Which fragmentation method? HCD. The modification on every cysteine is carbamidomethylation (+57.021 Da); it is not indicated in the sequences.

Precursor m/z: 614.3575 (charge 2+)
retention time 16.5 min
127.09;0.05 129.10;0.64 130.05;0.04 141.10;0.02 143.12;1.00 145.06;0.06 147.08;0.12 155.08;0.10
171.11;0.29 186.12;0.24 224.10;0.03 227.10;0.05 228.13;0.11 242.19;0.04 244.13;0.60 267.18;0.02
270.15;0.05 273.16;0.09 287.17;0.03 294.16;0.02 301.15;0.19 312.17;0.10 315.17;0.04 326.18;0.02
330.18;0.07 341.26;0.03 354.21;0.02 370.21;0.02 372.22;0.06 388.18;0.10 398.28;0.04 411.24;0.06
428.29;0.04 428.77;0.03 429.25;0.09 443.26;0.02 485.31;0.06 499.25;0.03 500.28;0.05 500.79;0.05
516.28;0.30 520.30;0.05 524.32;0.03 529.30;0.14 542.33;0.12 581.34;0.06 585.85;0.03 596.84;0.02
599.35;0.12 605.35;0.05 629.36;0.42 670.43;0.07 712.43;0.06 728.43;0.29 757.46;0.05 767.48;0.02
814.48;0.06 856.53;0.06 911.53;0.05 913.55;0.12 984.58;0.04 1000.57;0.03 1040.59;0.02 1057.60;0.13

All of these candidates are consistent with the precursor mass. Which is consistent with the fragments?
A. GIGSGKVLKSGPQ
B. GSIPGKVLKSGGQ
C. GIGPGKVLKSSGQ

A fits best. The counts of b and y ions that match are 22 for A, 4 for B and 8 for C.

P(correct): 99%
Fragment annotation:
internal GP-CO 127.09
y1-NH3 130.05
a2 143.12
internal GS 145.06
y1 147.08
internal GP 155.08
b2 171.11
internal GK 186.12
y2-NH3 227.10
b3 228.13
internal LK 242.19
y2 244.13
internal SGK 273.16
a4 287.17
y3 301.15
b4 315.17
internal GSGK 330.18
internal KVL 341.26
internal KSGP 370.21
internal SGKV 372.22
y4 388.18
internal GKVL 398.28
internal VLKS 428.29
y8++ 428.77
y5-NH3 499.25
b6 500.28
y10++ 500.79
y5 516.28
y11-H2O++ 520.30
y11++ 529.30
b7-H2O 581.34
y12++ 585.85
b7 599.35
p-H2O++ 605.35
y6 629.36
b8 712.43
y7 728.43
y8 856.53
y9 913.55
b11 984.58
y10 1000.57
y11 1057.60